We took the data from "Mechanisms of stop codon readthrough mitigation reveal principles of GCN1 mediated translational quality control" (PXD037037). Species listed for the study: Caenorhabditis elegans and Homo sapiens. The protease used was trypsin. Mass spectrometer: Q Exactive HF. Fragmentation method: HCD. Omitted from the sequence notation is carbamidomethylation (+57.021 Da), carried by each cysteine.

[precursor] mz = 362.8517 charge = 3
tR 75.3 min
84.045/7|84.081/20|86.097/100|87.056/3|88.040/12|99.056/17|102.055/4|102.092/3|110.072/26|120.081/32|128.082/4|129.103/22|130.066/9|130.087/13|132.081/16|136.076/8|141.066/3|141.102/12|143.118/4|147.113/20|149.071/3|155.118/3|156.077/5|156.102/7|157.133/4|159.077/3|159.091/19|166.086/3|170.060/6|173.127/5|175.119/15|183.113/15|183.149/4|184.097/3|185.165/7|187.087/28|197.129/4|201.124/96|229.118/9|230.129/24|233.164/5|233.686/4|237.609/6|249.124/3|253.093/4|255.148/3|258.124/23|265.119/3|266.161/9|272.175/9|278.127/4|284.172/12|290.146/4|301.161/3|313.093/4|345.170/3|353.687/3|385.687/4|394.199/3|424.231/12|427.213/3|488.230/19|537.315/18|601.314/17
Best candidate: DLAWIGM[+15.9949]HK (prob. 0.99)
Modified residues: oxidation on M7
Calculated monoisotopic mass: 1085.5328 Da
Precursor error: +0.4 ppm
Matched intensity: 62%
Backbone bonds with an ion: 6 of 8
Protein match: C-type lectin domain-containing protein (clec-50, Q9XUL7)
Protein's organism: Caenorhabditis elegans
Order not shown by the fragments: D1-L2, G6-M7
Fragment annotation:
mz,ion
86.097,immonium L/I
201.124,a2
110.072,immonium H
230.129,AW-CO internal
258.124,AW internal
129.103,y1-H2O
147.113,y1
84.081,immonium K-NH3
488.230,y4
159.091,immonium W
537.315,y5-CH4SO
601.314,y5
130.087,y1-NH3
424.231,y4-CH4SO
284.172,y2
88.040,a1
229.118,b2
266.161,y2-H2O
385.687,y6-NH3^2+
301.161,y5^2+
394.199,y6^2+